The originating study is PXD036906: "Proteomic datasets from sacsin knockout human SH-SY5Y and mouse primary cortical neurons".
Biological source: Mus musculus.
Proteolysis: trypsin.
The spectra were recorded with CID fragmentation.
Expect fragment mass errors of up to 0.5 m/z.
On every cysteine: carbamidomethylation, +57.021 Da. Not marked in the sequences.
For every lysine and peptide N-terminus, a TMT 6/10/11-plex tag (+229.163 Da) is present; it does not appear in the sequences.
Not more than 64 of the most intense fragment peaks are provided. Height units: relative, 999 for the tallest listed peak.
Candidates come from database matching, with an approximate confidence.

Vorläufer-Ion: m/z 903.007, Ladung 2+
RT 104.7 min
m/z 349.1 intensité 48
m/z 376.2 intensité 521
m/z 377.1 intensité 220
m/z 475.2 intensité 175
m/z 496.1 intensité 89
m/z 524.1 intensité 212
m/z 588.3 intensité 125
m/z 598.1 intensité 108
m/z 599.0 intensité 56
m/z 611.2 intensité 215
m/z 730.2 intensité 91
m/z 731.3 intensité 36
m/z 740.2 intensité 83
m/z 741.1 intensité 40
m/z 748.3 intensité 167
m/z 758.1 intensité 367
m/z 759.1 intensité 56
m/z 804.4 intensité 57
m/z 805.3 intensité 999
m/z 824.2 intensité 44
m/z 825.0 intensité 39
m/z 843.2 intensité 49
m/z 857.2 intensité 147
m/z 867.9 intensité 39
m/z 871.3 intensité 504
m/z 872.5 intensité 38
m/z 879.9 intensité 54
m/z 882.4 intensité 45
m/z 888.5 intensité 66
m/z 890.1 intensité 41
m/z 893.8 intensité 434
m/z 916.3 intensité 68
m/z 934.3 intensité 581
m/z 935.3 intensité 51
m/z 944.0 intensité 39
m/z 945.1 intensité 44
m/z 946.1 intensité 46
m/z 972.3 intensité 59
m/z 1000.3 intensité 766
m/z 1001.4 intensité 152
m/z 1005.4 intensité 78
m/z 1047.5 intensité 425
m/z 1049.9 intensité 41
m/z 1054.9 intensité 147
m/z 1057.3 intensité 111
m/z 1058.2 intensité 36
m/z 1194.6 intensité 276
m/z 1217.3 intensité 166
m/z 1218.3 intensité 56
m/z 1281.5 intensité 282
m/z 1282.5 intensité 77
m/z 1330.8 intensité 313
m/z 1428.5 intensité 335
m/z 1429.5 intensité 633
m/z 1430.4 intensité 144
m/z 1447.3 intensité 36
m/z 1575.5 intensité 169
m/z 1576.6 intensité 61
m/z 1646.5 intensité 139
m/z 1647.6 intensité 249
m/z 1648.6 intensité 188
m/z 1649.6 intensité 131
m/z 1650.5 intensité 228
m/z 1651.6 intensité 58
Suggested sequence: FFSFIEGCLVK (confidence 99%)
PTMs: only the fixed ones
Elemental formula: C81[13C]8H135N15[15N]2O20S
Calculated monoisotopic mass: 1803.9999 Da
Explained intensity: 77%
Bonds covered: 10 of 10
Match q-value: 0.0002
Precursor neutral mass: 1803.999 Da
Fragment matches: 805.3 y5, 1000.3 b6, 1429.5 b10, 934.3 y6, 376.2 y1, 871.3 b5, 893.8 parent-H2O 2+, 1047.5 y7, 758.1 b4, 1428.5 y10, 1330.8 b9, 1281.5 y9, 1194.6 y8, 611.2 b3, 524.1 b2, 475.2 y2, 748.3 y4, 1217.3 b8, 1001.4 b6 isotope, 1430.4 b10 isotope, 588.3 y3, 1057.3 b7, 598.1 y8 2+, 730.2 a4 or y4-H2O, 496.1 a2, 740.2 b4-H2O, 1282.5 y9 isotope, 916.3 y6-H2O, 972.3 a6, 759.1 b4 isotope, 1218.3 b8 isotope, 935.3 y6 isotope, 349.1 a1, 741.1 b4-H2O isotope, 1058.2 b7 isotope